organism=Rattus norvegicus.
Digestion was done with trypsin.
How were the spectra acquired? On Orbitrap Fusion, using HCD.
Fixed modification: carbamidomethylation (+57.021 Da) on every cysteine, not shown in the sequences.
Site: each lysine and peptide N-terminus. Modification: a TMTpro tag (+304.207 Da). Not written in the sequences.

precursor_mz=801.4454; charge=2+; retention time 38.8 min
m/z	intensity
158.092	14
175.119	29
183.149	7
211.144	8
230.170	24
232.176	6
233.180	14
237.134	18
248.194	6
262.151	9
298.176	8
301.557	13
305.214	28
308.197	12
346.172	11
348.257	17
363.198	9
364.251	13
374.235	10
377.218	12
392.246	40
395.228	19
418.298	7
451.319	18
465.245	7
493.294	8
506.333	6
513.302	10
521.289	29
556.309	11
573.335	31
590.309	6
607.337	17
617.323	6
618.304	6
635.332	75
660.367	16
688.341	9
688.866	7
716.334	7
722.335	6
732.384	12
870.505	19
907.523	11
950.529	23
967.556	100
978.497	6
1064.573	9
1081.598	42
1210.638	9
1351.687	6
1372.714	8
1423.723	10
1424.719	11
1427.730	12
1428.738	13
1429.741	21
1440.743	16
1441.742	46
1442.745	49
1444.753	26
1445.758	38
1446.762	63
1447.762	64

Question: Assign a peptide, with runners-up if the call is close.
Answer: SENPPLSPLTSR
Chance of being right: 0.99

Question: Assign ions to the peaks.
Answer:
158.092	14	y1-NH3
175.119	29	y1
183.149	7	PL-CO internal
211.144	8	PL internal
230.170	24	?
232.176	6	?
233.180	14	?
237.134	18	?
248.194	6	?
262.151	9	y2
298.176	8	PLS internal
301.557	13	?
305.214	28	tag ion
308.197	12	PPL internal
346.172	11	y3-NH3
348.257	17	?
363.198	9	y3
364.251	13	a1
374.235	10	?
377.218	12	?
392.246	40	b1
395.228	19	PPLS internal
418.298	7	?
451.319	18	?
465.245	7	?
493.294	8	a2
506.333	6	?
513.302	10	?
521.289	29	b2
556.309	11	y5-NH3
573.335	31	y5
590.309	6	?
607.337	17	a3
617.323	6	b3-H2O
618.304	6	b3-NH3
635.332	75	b3
660.367	16	y6
688.341	9	?
688.866	7	?
716.334	7	?
722.335	6	?
732.384	12	b4
870.505	19	y8
907.523	11	?
950.529	23	y9-NH3
967.556	100	y9
978.497	6	?
1064.573	9	y10-NH3
1081.598	42	y10
1210.638	9	y11
1351.687	6	?
1372.714	8	?
1423.723	10	?
1424.719	11	?
1427.730	12	?
1428.738	13	?
1429.741	21	?
1440.743	16	?
1441.742	46	?
1442.745	49	?
1444.753	26	?
1445.758	38	?
1446.762	63	?
1447.762	64	?